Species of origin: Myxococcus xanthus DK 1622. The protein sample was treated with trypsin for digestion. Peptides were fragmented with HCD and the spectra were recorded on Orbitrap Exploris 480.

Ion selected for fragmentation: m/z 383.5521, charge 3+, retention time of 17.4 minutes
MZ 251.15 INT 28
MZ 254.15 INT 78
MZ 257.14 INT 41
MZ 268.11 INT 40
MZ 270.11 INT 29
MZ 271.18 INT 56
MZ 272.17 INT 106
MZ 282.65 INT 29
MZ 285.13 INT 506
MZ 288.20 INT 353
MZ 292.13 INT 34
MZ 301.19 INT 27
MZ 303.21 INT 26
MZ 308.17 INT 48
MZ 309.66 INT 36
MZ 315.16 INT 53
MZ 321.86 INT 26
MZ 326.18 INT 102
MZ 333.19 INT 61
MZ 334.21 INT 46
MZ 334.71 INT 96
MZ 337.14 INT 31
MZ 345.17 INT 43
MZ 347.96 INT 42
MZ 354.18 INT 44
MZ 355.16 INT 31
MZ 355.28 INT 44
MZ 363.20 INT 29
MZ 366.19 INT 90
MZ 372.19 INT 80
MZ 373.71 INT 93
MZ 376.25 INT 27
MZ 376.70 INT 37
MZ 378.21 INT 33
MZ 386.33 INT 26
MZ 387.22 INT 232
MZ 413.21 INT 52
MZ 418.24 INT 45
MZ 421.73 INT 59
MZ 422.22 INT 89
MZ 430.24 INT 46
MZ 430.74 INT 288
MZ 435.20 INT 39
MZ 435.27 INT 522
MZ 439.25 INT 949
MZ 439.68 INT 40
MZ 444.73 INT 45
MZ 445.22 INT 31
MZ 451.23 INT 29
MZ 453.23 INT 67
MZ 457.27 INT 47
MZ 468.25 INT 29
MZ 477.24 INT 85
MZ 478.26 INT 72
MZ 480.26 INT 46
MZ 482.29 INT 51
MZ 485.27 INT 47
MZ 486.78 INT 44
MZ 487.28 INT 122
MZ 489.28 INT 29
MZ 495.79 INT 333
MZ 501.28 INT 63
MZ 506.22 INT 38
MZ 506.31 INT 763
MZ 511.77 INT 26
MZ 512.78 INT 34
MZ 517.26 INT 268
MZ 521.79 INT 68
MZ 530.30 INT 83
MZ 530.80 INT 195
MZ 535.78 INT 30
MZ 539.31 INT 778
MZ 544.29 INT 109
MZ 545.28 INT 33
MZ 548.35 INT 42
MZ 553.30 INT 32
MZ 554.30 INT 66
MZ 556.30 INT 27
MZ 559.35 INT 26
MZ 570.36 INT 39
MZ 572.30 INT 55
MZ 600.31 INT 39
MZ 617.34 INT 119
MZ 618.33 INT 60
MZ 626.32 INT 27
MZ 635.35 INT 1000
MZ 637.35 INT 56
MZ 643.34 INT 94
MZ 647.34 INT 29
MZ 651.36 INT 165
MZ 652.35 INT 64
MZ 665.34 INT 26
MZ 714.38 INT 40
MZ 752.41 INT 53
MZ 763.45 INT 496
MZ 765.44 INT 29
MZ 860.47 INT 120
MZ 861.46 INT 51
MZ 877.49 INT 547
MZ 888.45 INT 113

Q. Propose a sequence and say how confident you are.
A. ASINKEAFLR
Confidence in the match: 99%
Other candidates: -

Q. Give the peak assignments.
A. y5+ (635.35), y7++ (439.25), y9++ (539.31), y4+ (506.31), y7+ (877.49), y3+ (435.27), y6+ (763.45), y2+ (288.20), y8++ (495.79), y7-NH3++ (430.74), y9-NH3++ (530.80), y8-NH3++ (487.28), y5-H2O+ (617.34), b6+ (643.34), y6-NH3++ (373.71), b8-H2O++ (422.22), y9-H2O++ (530.30), int. NKE (372.19), b3-H2O+ (254.15), y2-NH3+ (271.18), int. INKE (485.27), y7-H2O++ (430.24), y3-NH3+ (418.24), y8-H2O++ (486.78), int. NKE-H2O (354.18), b7+ (714.38), y5-NH3++ (309.66), y4-NH3+ (489.28)

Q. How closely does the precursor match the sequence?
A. Using the theoretical m/z of 383.5523, one obtains an error of -0.4 ppm.

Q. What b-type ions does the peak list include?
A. b6 and b7.